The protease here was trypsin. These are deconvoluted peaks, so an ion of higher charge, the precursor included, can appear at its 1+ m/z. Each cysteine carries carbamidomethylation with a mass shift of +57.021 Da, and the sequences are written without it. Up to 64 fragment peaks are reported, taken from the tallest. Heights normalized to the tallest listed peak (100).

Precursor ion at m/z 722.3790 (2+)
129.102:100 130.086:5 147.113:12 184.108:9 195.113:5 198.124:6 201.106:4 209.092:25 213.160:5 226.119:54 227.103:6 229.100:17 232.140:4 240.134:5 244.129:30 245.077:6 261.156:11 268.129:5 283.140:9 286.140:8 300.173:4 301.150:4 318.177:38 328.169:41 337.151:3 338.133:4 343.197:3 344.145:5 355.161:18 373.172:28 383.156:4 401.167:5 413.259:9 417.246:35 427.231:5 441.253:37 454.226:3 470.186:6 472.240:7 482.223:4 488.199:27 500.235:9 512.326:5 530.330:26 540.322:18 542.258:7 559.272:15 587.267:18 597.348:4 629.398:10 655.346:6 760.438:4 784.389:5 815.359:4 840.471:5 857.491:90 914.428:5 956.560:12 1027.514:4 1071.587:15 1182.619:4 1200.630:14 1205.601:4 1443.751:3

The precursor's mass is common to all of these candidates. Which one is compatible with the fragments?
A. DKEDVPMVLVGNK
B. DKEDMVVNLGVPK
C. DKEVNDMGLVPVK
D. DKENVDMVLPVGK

DKEDVPMVLVGNK (A).

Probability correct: 99%
Peak annotations:
129.10 y1-18
130.09 y1-17
147.11 y1
201.11 int(PM-28)
213.16 int(VL)
226.12 b2-18
227.10 b2-17
229.10 int(PM)
244.13 b2
245.08 int(ED)
261.16 y2
301.15 y3-17
318.18 y3
328.17 int(VPM)
344.15 int(EDV)
355.16 b3-18
373.17 b3
417.25 y4
441.25 int(PMVL)
470.19 b4-18
472.24 int(KEDV)
488.20 b4
530.33 y5
540.32 int(PMVLV)
559.27 a5
587.27 b5
629.40 y6
760.44 y7
815.36 b7
840.47 y8-17
857.49 y8
914.43 b8
956.56 y9
1027.51 b9
1071.59 y10
1182.62 y11-18
1200.63 y11
1443.75 prec